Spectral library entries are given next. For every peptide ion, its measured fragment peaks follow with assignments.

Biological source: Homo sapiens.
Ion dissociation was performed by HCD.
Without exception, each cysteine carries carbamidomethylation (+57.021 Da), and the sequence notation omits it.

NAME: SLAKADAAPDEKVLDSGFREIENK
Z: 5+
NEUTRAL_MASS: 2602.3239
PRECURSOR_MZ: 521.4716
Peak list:
1. 200.138 (36)
2. 201.123 (37) = b2
3. 213.087 (103)
4. 223.063 (121)
5. 226.118 (28)
6. 239.094 (71)
7. 241.091 (26)
8. 258.108 (42) = internal ADA
9. 261.155 (101) = y2
10. 281.052 (80)
11. 283.049 (98)
12. 299.061 (812)
13. 301.059 (999)
14. 303.665 (32)
15. 342.128 (27) = internal PDE
16. 344.975 (25)
17. 346.973 (152)
18. 359.027 (101)
19. 361.025 (156)
20. 362.202 (29)
21. 386.203 (82) = y6-NH3++
22. 415.036 (92)
23. 417.034 (525)
24. 457.241 (99)
25. 469.741 (130)
26. 469.991 (106)
27. 470.236 (32)
28. 505.105 (101)
29. 509.272 (33)
30. 528.281 (75)
31. 540.276 (187) = y9++
32. 549.291 (73)
33. 555.292 (30) = y14+++
34. 583.796 (36)
35. 586.320 (39) = b6
36. 593.968 (29)
37. 597.794 (101) = y10++
38. 601.560 (152)
39. 601.810 (78)
40. 606.323 (160)
41. 619.977 (28)
42. 625.986 (470) = y16+++
43. 634.320 (30)
44. 654.333 (174) = y11++
45. 657.356 (203) = b7
46. 673.344 (31) = y18+++
47. 703.873 (195) = y12++
48. 704.365 (70)
49. 711.689 (34) = y19+++
50. 717.360 (26)
51. 722.691 (36)
52. 728.393 (37) = b8
53. 735.365 (102) = y20+++
54. 740.354 (33)
55. 767.913 (28) = y13++
56. 797.402 (36) = b16-H2O++
57. 808.392 (65)
58. 819.393 (28)
59. 832.936 (30)
60. 865.927 (25)
61. 889.940 (29) = y15++
62. 938.472 (132) = y16++
63. 938.990 (28)
64. 1273.767 (27)
Match probability: 99%